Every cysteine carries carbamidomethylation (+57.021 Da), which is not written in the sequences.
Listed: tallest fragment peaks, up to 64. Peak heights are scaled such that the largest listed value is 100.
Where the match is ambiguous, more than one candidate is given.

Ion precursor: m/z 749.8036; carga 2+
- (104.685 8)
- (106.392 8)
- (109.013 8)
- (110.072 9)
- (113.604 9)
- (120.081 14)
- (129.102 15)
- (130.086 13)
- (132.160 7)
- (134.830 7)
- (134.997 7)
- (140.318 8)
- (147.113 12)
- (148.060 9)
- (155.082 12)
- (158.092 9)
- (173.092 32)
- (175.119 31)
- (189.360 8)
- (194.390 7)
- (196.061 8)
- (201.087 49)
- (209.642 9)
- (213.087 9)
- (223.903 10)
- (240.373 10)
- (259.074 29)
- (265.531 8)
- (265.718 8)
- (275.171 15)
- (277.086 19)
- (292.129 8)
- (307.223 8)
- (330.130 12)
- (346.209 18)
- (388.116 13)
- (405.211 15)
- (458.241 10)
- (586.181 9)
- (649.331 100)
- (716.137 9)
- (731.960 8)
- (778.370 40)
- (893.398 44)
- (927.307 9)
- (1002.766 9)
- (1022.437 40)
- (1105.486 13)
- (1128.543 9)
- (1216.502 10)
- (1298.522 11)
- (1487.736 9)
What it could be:
  AEEM[+15.9949]EDEPFTER - almost certain
Mods: oxidation on M4 | Formula: C61H91N15O27S | Monoisotopic mass: 1497.5930 Da | Mass error: -0.2 ppm | From protein: Thyroid hormone receptor-associated protein 3 (Thrap3, Q569Z6) | Location: 482-493 | Organism: Mus musculus
Ion assignments:
m/z 175.12: y1
m/z 405.21: y3
m/z 649.33: y5
m/z 778.37: y6
m/z 893.40: y7
m/z 1022.44: y8
m/z 1298.52: y10
m/z 201.09: b2
m/z 330.13: b3
m/z 158.09: y1-NH3
m/z 1105.49: y9-CH4SO
m/z 173.09: a2
m/z 259.07: int(EM[+15.9949]-H2O)
m/z 277.09: int(EM[+15.9949])
m/z 120.08: imm. F

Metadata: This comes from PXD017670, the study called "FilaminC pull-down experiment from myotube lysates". The study's record names Homo sapiens and Mus musculus. Sample details: strain: C2 myotubes; material: myotube lysate pull-down eluate (gel band). Digest: trypsin. Spectrometer: Q Exactive. Multiply charged fragments may be listed at their singly charged m/z, since the data were charge-deconvoluted.